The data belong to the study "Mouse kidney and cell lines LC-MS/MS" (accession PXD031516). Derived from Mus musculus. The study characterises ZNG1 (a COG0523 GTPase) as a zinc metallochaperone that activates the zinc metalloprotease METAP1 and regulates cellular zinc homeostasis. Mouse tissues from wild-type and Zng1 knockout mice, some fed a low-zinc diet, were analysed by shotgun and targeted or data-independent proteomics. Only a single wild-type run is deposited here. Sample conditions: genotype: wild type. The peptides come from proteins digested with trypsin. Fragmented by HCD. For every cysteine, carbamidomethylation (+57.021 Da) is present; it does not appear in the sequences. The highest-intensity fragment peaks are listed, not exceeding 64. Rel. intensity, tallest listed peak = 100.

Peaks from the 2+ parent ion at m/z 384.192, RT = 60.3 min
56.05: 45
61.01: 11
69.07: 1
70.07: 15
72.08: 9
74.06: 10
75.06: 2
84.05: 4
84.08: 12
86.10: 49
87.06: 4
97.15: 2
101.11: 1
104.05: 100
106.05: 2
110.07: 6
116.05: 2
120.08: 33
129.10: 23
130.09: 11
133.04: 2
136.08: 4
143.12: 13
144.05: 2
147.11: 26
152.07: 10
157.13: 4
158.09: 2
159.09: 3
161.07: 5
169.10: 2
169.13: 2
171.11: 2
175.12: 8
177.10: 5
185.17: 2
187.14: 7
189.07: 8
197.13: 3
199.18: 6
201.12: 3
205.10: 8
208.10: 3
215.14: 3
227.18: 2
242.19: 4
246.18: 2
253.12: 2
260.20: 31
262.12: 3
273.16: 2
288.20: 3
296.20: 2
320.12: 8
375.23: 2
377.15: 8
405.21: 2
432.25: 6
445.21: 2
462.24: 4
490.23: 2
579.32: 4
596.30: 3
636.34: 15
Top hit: MGFGDLK
Certainty: 99%
PTMs: none | Monoisotopic mass: 766.3684 Da | Explained intensity: 62% | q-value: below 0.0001 | Measured neutral mass: 766.369 Da | Order not shown by the fragments: none
Ion assignments: K-NH3 immonium = 84.08, L/I immonium = 86.10, K immonium = 101.11, M immonium = 104.05, F immonium = 120.08, y1-H2O = 129.10, y1-NH3 = 130.09, y1 = 147.11, a2 = 161.07, int. GF-CO = 177.10, b2 = 189.07, int. GF = 205.10, y2-H2O = 242.19, y2 = 260.20, int. GFG = 262.12, int. FGD = 320.12, y3 = 375.23, int. GFGD = 377.15, y4 = 432.25, y5 = 579.32, y6 = 636.34